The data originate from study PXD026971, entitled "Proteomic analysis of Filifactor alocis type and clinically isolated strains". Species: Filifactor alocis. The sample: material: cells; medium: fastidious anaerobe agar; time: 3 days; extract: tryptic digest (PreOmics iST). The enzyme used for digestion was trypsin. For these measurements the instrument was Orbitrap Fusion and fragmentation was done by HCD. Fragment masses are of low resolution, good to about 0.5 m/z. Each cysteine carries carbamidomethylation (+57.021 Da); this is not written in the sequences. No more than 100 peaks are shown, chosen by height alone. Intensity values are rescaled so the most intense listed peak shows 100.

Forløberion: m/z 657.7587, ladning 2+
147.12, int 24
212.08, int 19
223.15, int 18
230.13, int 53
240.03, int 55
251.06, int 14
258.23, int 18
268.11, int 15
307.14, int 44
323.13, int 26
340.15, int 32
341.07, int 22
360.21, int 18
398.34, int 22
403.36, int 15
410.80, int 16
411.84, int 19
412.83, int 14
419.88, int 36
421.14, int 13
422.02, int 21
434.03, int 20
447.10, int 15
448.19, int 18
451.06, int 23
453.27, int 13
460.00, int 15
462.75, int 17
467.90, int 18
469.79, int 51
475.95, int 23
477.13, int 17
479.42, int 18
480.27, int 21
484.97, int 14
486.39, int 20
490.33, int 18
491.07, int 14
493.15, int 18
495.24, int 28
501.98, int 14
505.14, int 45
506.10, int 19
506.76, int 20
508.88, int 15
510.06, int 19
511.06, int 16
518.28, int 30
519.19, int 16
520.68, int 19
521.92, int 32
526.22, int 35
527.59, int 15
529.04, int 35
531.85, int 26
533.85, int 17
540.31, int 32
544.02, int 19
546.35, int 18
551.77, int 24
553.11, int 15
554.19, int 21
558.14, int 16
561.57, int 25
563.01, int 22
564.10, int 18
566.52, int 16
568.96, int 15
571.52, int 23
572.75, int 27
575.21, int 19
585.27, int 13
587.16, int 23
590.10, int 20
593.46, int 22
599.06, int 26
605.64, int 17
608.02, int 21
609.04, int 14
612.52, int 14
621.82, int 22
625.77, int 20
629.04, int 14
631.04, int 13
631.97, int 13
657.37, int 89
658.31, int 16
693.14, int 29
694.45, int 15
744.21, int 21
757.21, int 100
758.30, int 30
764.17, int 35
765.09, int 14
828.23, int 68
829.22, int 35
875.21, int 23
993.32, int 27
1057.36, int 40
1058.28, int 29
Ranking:
#1 EQTQAGM[+15.9949]MDCK (leaning)
#2 EQTQAGMM[+15.9949]DCK (doubtful)
Positional isomers that this scan does not fully resolve.
From protein: Elongation factor Ts (tsf, D6GRY0)
Protein positions: 13-23
Species: Filifactor alocis
Assigned peaks (first sequence):
- y(1), 147.12
- a(2), 230.13
- b(2)-H2O, 240.03
- b(2), 258.23
- y(2), 307.14
- y(3), 422.02
- y(9)++, 529.04
- y(4), 553.11
- b(5), 558.14
- b(7)-H2O, 744.21
- y(6), 757.21
- y(6) 13C, 758.30
- y(7), 828.23
- y(7) 13C, 829.22
- b(8)-H2O, 875.21
- y(9), 1057.36
- y(9) 13C, 1058.28